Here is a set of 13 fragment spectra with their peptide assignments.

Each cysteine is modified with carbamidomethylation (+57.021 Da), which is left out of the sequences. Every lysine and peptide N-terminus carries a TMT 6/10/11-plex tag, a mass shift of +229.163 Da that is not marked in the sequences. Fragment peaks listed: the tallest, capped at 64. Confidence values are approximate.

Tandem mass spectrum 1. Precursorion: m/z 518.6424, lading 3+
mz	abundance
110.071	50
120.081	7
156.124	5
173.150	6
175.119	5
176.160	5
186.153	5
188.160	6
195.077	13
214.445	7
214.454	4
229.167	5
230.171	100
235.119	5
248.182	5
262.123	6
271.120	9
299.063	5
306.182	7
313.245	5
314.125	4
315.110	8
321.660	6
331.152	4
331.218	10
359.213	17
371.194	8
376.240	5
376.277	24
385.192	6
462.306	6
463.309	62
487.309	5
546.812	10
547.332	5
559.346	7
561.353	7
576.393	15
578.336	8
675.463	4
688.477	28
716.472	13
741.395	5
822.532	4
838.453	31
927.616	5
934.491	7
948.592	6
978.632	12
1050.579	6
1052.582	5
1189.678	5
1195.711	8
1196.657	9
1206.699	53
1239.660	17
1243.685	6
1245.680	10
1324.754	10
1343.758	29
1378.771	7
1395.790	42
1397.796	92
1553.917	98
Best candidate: EKPYDSK, 99%
Monoisotopic mass: 1552.9069 Da; Share of listed intensity explained: 41%; Organism: Homo sapiens; Neutral mass: 1552.905 Da
Fragment matches: cleaved tag 230.171, a1 331.218, b1 359.213, y1 376.277, y2 463.309, y3 578.336, a2 688.477, b2 716.472, y4 741.395, y5 838.453, y6 1195.711, precursor 1553.917

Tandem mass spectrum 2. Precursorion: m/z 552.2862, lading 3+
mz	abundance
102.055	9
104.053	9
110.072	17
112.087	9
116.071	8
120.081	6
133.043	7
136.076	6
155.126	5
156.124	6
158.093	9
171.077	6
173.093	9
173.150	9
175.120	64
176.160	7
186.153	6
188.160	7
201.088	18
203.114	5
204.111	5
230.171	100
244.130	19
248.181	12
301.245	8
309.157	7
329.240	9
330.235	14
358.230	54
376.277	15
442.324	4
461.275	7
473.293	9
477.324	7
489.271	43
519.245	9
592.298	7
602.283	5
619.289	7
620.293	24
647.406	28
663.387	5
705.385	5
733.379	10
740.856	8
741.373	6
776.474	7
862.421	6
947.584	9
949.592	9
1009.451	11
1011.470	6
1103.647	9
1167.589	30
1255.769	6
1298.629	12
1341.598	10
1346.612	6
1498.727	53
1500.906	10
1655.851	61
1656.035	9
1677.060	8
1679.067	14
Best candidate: QMPFCDKDR, 95%
Monoisotopic mass: 1653.8373 Da; Share of listed intensity explained: 38%; Organism: Homo sapiens; Neutral mass: 1653.837 Da
Fragment matches: imm(M) 104.053, imm(R-NH3) 112.087, imm(F) 120.081, imm(C(cam)) 133.043, y1-NH3 158.093, y1 175.120, cleaved tag 230.171, a1 330.235, b1 358.230, a2 461.275, b2 489.271, y3 647.406

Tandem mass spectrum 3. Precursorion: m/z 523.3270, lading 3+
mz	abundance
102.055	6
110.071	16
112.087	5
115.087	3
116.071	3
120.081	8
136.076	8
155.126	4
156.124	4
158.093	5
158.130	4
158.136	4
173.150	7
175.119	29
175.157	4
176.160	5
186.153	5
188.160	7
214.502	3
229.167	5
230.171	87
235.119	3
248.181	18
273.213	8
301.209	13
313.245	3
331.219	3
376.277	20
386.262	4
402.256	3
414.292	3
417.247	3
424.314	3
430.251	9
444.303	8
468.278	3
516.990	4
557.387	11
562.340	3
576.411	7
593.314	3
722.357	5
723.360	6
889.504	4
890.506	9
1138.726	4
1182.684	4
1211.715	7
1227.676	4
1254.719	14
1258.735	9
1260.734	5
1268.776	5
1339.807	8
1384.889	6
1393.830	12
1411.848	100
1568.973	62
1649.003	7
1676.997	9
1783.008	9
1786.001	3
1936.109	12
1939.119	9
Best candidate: AEYEIKK, 90%
Monoisotopic mass: 1566.9590 Da; Share of listed intensity explained: 25%; Organism: Homo sapiens; Neutral mass: 1566.959 Da
Fragment matches: imm(E) 102.055, imm(Y) 136.076, cleaved tag 230.171, a1 273.213, b1 301.209, y1 376.277, a2 402.256, b2 430.251, b3 593.314, b4 722.357, y5 1138.726

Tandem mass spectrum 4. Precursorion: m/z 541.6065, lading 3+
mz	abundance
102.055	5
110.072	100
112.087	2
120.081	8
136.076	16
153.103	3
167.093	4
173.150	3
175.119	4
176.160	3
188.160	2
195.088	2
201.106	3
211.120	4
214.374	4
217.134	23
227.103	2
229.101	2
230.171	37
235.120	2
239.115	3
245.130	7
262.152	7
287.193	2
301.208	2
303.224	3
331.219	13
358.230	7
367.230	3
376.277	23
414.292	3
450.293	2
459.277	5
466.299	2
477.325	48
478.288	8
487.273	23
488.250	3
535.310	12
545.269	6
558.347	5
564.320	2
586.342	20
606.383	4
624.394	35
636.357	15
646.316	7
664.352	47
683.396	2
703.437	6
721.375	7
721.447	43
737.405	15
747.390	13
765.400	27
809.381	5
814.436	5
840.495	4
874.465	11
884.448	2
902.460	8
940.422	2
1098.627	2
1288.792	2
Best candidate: QEVPMYTGPESR, 99%
Monoisotopic mass: 1621.7973 Da; Share of listed intensity explained: 23%; Organism: Homo sapiens; Neutral mass: 1621.798 Da
Fragment matches: imm(E) 102.055, imm(R-NH3) 112.087, imm(Y) 136.076, y1 175.119, cleaved tag 230.171, y2 262.152, b1 358.230, a2 459.277, b2 487.273, y4 488.250, y5 545.269, a3 558.347, b3 586.342, y6 646.316, b4 683.396, y7 809.381, b5 814.436, y8 940.422

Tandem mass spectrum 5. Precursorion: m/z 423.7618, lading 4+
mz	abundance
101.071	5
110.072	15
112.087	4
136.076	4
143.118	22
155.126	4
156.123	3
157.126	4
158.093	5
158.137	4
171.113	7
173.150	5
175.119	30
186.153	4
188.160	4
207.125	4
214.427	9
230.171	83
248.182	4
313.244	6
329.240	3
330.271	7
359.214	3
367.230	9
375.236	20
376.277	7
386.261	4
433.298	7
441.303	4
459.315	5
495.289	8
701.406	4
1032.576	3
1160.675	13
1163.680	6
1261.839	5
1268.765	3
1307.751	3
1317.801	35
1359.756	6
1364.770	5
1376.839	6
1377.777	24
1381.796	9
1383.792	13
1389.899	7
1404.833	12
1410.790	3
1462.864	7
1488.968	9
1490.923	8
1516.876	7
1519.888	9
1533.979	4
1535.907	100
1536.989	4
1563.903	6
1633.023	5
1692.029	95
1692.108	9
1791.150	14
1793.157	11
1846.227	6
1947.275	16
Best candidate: EKKEDSLR, 90%
Monoisotopic mass: 1691.0186 Da; Share of listed intensity explained: 38%; Organism: Homo sapiens; Neutral mass: 1691.018 Da
Fragment matches: imm(R-NH3) 112.087, y1-NH3 158.093, y1 175.119, cleaved tag 230.171, b1 359.214, y3 375.236, b5 1317.801, a6 1376.839, b6 1404.833, precursor 1692.029

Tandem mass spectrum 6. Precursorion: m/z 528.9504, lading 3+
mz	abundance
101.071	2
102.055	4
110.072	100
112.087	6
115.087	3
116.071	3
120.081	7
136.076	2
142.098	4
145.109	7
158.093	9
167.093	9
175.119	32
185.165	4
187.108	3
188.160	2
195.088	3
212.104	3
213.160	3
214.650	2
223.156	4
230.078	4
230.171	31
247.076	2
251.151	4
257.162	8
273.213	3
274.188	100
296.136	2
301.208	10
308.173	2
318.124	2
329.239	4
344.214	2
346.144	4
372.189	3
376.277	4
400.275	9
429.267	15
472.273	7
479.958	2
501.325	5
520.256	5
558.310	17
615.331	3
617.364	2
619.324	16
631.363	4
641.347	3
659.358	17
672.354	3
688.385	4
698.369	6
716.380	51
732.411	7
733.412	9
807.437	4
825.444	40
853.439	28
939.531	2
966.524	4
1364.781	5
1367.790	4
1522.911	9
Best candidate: AQETGHLVMDVR, 99%
Monoisotopic mass: 1583.8293 Da; Share of listed intensity explained: 83%; Organism: Homo sapiens; Neutral mass: 1583.829 Da
Fragment matches: imm(Q) 101.071, imm(E) 102.055, imm(H) 110.072, imm(R-NH3) 112.087, y1-NH3 158.093, internal GH-CO 167.093, y1 175.119, internal LV-CO 185.165, internal GH 195.088, internal LV 213.160, internal HL-CO 223.156, cleaved tag 230.171, internal MD 247.076, internal HL 251.151, y2-NH3 257.162, a1 273.213, y2 274.188, internal TGH 296.136, b1 301.208, internal GHL 308.173, internal VMD 346.144, y3-NH3 372.189, b2 429.267, y4 520.256, b3 558.310, y5 619.324, a4 631.363, b4-H2O 641.347, b4 659.358, a5 688.385, b5-H2O 698.369, b5 716.380, y6 732.411, a6 825.444, b6 853.439, b7 966.524

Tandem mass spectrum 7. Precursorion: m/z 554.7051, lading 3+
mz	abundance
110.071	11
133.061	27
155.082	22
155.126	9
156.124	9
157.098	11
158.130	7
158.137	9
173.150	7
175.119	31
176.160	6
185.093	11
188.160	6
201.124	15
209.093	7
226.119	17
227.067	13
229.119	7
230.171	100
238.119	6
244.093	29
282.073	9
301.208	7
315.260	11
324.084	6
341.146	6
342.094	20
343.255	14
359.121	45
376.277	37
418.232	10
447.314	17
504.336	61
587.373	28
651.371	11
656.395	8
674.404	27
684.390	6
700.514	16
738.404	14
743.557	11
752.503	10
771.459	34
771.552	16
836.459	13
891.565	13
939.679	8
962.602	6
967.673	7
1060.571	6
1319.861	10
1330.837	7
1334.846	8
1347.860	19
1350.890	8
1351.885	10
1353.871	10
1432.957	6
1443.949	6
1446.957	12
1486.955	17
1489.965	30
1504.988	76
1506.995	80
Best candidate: IKAPVYKR, 90%
Monoisotopic mass: 1661.0961 Da; Share of listed intensity explained: 21%; Organism: Homo sapiens; Neutral mass: 1661.093 Da
Fragment matches: y1 175.119, cleaved tag 230.171, a1 315.260, b1 343.255, b2 700.514, a3 743.557, b3 771.552, y5 891.565, a5 939.679, y6 962.602, b5 967.673, y7 1319.861

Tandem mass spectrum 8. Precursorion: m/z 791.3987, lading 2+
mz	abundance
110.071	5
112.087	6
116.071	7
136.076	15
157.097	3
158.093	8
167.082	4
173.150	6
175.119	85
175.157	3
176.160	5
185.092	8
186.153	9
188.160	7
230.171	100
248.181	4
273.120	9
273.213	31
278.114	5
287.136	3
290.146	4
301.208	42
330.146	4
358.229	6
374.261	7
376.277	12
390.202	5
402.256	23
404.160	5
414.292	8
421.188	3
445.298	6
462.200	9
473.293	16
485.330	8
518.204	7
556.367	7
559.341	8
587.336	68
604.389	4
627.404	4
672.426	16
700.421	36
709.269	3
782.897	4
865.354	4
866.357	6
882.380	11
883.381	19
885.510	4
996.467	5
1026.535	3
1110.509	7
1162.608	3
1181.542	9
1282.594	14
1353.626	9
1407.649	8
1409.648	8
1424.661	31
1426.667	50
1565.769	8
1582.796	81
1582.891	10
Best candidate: ATANLPSYNMDR, 99%
Monoisotopic mass: 1580.7820 Da; Share of listed intensity explained: 58%; Organism: Homo sapiens; Neutral mass: 1580.783 Da
Fragment matches: imm(R-NH3) 112.087, imm(Y) 136.076, internal PS-CO 157.097, y1-NH3 158.093, internal PS-H2O 167.082, y1 175.119, internal PS 185.092, cleaved tag 230.171, y2-NH3 273.120, a1 273.213, internal YN 278.114, internal TAN 287.136, y2 290.146, b1 301.208, a2 374.261, b2 402.256, y3-NH3 404.160, y3 421.188, a3 445.298, internal PSYN 462.200, b3 473.293, y4-NH3 518.204, a4 559.341, b4 587.336, a5 672.426, b5 700.421, y7-NH3 865.354, y7 882.380

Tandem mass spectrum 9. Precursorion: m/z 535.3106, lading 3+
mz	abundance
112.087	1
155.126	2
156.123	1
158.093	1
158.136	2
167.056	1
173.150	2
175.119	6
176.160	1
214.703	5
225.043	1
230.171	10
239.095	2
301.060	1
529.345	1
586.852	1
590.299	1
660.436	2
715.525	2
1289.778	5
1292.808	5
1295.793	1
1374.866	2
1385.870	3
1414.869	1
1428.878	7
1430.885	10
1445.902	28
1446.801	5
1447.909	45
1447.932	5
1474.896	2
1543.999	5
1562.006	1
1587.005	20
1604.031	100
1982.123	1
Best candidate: SDTGQPTKVGR, 90%
Monoisotopic mass: 1602.9095 Da; Share of listed intensity explained: 7%; Organism: Homo sapiens; Neutral mass: 1602.910 Da
Fragment matches: imm(R-NH3) 112.087, y1-NH3 158.093, y1 175.119, cleaved tag 230.171, y9^2+ 586.852, b4 590.299

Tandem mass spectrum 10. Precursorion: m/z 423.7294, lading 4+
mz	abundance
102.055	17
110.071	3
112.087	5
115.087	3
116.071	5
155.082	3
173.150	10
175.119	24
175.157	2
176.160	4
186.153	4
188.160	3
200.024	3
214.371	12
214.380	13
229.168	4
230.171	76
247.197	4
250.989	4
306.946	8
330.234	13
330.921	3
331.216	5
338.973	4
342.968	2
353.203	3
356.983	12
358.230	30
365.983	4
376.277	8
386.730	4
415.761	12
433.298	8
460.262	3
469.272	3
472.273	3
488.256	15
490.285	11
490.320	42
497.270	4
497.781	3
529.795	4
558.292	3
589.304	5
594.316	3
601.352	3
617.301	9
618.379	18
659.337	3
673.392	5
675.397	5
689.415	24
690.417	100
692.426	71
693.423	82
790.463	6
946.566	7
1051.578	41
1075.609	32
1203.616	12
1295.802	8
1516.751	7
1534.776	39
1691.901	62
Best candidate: EEEEREKER, 90%
Monoisotopic mass: 1690.8892 Da; Share of listed intensity explained: 29%; Organism: Homo sapiens; Neutral mass: 1690.888 Da
Fragment matches: imm(E) 102.055, imm(R-NH3) 112.087, y1 175.119, cleaved tag 230.171, y3^2+ 331.216, y4-H2O^2+ 386.730, a2 460.262, b2 488.256, y6-NH3^2+ 529.795, a3 589.304, y7-NH3^2+ 594.316, b3 617.301, y4 790.463, y5 946.566, y6 1075.609, precursor 1691.901

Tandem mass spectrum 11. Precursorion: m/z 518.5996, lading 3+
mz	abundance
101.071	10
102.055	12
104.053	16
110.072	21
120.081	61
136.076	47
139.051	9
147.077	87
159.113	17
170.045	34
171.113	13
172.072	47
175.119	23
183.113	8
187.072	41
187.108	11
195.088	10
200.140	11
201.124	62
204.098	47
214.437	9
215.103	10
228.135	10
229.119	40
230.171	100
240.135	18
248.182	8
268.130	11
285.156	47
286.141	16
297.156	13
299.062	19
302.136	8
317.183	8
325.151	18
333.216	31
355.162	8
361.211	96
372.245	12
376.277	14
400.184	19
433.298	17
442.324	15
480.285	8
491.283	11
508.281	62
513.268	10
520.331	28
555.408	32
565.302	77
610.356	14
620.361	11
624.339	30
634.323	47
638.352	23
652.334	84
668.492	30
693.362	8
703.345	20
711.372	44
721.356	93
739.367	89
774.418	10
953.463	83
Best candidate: MFGSSVDLGNLGQ, 99%
Monoisotopic mass: 1552.7758 Da; Share of listed intensity explained: 73%; Organism: Homo sapiens; Neutral mass: 1552.777 Da
Fragment matches: imm(Q) 101.071, imm(M) 104.053, imm(F) 120.081, y1 147.077, internal SV-CO 159.113, internal LG 171.113, internal GN 172.072, y2-NH3 187.072, internal SV 187.108, internal NL-CO 200.140, internal DL-CO 201.124, y2 204.098, internal VD 215.103, internal NL 228.135, internal DL 229.119, cleaved tag 230.171, internal LGN 285.156, internal DLG 286.141, internal SVD 302.136, y3 317.183, a1 333.216, b1 361.211, internal DLGN 400.184, a2 480.285, b2 508.281, b3 565.302, a4 624.339, b4-H2O 634.323, b4 652.334, a5 711.372, b5-H2O 721.356, b5 739.367, b7 953.463

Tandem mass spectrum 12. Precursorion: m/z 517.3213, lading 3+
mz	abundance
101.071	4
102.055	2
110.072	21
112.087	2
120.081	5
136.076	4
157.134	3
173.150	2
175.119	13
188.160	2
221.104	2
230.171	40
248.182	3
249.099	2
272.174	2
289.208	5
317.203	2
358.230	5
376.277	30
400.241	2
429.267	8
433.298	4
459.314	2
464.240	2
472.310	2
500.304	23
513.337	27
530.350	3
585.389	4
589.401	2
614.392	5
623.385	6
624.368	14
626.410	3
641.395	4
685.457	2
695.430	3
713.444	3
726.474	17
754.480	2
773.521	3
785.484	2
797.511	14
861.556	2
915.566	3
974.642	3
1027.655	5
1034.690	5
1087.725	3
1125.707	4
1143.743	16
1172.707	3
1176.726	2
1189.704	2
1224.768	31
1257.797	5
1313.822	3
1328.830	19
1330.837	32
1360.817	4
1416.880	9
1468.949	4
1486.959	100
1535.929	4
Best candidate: SM(+15.99)LLSAIGKR, 90%
Monoisotopic mass: 1548.9427 Da; Share of listed intensity explained: 14%; Organism: Homo sapiens; Neutral mass: 1548.942 Da
Fragment matches: imm(R-NH3) 112.087, y1 175.119, cleaved tag 230.171, a1 289.208, b1 317.203, b2-CH4SO 400.241, b2 464.240, y3 589.401, b4-CH4SO 626.410, y4-NH3 685.457, b5-CH4SO 713.444, y5 773.521

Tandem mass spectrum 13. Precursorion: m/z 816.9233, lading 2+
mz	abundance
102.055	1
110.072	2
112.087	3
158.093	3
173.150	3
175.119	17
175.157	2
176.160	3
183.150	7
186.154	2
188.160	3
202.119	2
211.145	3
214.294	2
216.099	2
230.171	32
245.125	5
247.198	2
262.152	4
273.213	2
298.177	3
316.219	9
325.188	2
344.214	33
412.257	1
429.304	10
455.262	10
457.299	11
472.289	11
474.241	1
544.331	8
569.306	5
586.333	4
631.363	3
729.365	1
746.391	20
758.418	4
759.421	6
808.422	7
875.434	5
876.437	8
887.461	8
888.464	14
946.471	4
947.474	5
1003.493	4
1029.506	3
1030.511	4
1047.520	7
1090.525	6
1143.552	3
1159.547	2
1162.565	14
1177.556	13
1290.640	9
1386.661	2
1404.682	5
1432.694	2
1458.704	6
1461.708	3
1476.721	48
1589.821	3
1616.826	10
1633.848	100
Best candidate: NLSSDEATNPISR, 99%
Monoisotopic mass: 1631.8318 Da; Share of listed intensity explained: 43%; Organism: Homo sapiens; Neutral mass: 1631.832 Da
Fragment matches: imm(E) 102.055, imm(R-NH3) 112.087, y1-NH3 158.093, y1 175.119, cleaved tag 230.171, y2-NH3 245.125, y2 262.152, internal PIS 298.177, a1 316.219, internal NPI 325.188, b1 344.214, a2 429.304, y4-NH3 455.262, b2 457.299, y4 472.289, b3 544.331, y5-NH3 569.306, y5 586.333, b4 631.363, b5-NH3 729.365, b5 746.391, y7 758.418, b6 875.434, y8 887.461, b7 946.471, b8-H2O 1029.506, b8 1047.520, b9-H2O 1143.552

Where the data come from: Sample species: Homo sapiens. The digestion used trypsin. These spectra were measured on Q Exactive HF-X. Processing: isotope clusters collapsed and converted to charge 1; other peaks left as measured.